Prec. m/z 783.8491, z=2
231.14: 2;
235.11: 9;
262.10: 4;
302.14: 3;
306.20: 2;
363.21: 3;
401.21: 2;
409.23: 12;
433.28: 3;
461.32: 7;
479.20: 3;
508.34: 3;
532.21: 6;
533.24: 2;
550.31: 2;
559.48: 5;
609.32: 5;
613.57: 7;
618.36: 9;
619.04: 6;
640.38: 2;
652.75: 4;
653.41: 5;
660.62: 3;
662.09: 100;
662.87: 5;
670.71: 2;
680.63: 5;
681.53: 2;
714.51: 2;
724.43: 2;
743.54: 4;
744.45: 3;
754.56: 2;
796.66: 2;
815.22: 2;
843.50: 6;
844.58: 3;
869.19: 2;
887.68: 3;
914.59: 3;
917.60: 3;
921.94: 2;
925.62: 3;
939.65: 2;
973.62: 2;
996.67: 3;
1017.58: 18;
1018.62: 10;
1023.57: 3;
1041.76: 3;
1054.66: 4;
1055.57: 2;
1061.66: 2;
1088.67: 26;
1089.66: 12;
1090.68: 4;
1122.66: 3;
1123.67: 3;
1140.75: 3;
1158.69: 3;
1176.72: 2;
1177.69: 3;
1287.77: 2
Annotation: 262.10 y2, 409.23 y3, 461.32 b4-H2O, 479.20 b4, 508.34 y4, 532.21 b5-H2O, 533.24 b5-H2O isotope, 550.31 b5, 609.32 y5, 613.57 y10 2+, 662.09 y11 2+, 843.50 y7, 844.58 y7 isotope, 1017.58 y8, 1018.62 y8 isotope, 1088.67 y9, 1089.66 y9 isotope, 1158.69 b10
Peptide candidates:
1. EDPHAC(pam)YATVFDK: 0.90
Mods: propionamide on C6
Formula: C69H99N17O23S
Calculated mass: 1565.6820 Da
Intensity explained: 62%
Observed mass: 1565.684 Da

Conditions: The sample was taken from Ovis aries. Experimental condition: strain: Ile-de-France; material: granulosa cells from preovulatory follicles; fraction: gel band 2. Protease for the digest: trypsin. MS instrument: LTQ Orbitrap Velos. Low-resolution MS/MS; allow 0.5 m/z on fragment masses.